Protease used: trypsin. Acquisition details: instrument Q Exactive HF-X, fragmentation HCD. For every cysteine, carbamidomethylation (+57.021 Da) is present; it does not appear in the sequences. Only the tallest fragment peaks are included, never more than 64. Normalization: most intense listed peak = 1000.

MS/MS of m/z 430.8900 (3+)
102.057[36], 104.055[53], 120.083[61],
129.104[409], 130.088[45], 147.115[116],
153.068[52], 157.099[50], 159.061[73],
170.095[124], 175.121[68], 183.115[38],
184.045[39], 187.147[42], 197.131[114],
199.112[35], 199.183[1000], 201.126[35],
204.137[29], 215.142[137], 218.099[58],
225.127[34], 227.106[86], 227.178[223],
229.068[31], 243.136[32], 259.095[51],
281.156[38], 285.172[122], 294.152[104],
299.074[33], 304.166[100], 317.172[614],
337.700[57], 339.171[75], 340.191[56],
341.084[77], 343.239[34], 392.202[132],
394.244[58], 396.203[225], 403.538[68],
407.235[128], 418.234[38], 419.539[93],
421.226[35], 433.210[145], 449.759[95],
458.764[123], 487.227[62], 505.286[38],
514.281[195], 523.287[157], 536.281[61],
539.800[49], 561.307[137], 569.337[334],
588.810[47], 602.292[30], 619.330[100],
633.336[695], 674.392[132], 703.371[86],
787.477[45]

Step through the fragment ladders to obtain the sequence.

Precursor m/z = 430.8900, charge = 3+, neutral mass = 1289.648 Da.

We read the y series from the C-terminus, starting from water plus a proton (19.018):
y1 175.121: +156.103 = R
y2 304.166: +129.045 = E
y3 433.210: +129.044 = E
y4 561.307: +128.097 = K
y5 674.392: +113.085 = L/I
y6 787.477: +113.085 = L/I
From the last y ion up to MH+: 503.18 = a stretch that the mass alone does not identify

Partial sequence: <503.18>LLKEER. Each L may be isoleucine.

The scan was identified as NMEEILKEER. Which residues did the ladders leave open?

Gap 503.18 -> NMEE (503.169)
The whole peptide comes to 1289.629 Da, against 1289.648 measured.

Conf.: 0.99
Marked peaks:
E immonium 102.057
M immonium 104.055
y1 175.121
a2 218.099
b2-NH3 229.068
y4++ 281.156
y2 304.166
y5++ 337.700
y6++ 394.244
y3 433.210
y7-H2O++ 449.759
y7++ 458.764
y8-H2O++ 514.281
y8++ 523.287
y4 561.307
y9++ 588.810
y5 674.392
y6 787.477